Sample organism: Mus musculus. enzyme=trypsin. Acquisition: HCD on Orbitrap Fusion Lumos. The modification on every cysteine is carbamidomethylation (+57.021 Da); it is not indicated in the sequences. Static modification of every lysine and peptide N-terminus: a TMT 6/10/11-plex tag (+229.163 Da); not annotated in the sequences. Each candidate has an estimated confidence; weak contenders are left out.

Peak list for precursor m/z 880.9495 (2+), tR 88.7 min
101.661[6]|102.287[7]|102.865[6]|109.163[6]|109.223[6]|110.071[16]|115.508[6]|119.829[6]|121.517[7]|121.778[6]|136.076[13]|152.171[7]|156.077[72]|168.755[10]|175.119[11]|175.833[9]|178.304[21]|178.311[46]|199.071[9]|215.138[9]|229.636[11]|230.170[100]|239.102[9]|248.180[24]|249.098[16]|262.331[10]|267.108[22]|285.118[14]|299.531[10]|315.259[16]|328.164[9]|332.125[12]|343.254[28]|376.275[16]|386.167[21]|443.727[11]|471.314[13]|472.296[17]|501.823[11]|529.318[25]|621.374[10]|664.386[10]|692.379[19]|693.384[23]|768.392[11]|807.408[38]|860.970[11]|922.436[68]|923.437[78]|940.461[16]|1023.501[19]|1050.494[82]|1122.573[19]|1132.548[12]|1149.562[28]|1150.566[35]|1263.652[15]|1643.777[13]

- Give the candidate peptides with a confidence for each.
  IEGYDDQVLITEH
Reliability: 99%

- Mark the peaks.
  156.077 = y1, 285.118 = y2, 386.167 = y3, 343.254 = b1, 472.296 = b2, 529.318 = b3, 692.379 = b4, 807.408 = b5, 922.436 = b6, 1050.494 = b7, 1149.562 = b8, 267.108 = y2-H2O, 315.259 = a1, 664.386 = a4, 215.138 = int IT, 110.071 = imm. H, 136.076 = imm. Y, 230.170 = intact tag, 923.437 = b6 13C, 1150.566 = b8 13C

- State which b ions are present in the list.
  b1, b2, b3, b4, b5, b6, b7 and b8.

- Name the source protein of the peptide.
  F-actin-capping protein subunit alpha-1 (Capza1, P47753), residues 67 to 79.

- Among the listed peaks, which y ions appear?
  y1, y2 and y3.

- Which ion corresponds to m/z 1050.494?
  What appears at m/z 1050.494 is b7, namely the first 7 residues (IEGYDDQ), charge 1+.